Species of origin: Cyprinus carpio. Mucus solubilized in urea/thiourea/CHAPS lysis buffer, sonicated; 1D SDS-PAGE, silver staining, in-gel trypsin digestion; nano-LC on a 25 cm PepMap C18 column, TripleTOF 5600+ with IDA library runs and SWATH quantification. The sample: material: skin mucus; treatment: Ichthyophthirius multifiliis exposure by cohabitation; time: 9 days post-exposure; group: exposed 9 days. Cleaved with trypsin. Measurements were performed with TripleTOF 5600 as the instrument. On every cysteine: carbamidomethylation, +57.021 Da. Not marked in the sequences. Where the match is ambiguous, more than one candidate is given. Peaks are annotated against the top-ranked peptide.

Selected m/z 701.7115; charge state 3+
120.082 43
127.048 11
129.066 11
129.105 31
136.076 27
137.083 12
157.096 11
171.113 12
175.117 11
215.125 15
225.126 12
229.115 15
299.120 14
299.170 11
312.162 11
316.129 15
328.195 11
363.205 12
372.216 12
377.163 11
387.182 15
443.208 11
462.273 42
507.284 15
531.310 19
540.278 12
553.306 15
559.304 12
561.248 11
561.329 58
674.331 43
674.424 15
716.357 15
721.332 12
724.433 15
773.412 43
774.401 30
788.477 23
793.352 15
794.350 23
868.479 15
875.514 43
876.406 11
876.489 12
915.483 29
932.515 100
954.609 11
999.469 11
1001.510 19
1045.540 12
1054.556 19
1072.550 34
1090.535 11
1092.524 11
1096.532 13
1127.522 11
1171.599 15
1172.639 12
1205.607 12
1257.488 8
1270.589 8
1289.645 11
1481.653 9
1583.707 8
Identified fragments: 175.12 is y1+ +R, 363.21 is y3+ +ST, 462.27 is y4+ +V, 561.33 is y5+ +V, 674.42 is y6+ +I, 788.48 is y7+ +N, 932.52 is y9+ +GS, 559.30 is b5+, 674.33 is b6+ +D, 773.41 is b7+ +V, 1001.51 is b9+ +LD, 1072.55 is b10+ +A, 1171.60 is b11+ +V, 915.48 is y9-NH3+, 507.28 is y10-H2O++, 868.48 is b8-H2O+, 1054.56 is b10-H2O+, 531.31 is a5+, 157.10 is int VG, 171.11 is int AV
Suggested sequence: KTESIDVLDAVGSNIVVSTR
Assignment confidence: almost certain
Mods: none | Molecular formula: C89H155N25O33 | Calculated mass: 2102.1219 Da | Precursor error: -4.4 ppm | Bonds covered: 12 of 19 | Precursor neutral mass: 2102.113 Da | Residues whose order the peaks leave open: K1-I5, L8-D9, G12-S13, S18-T19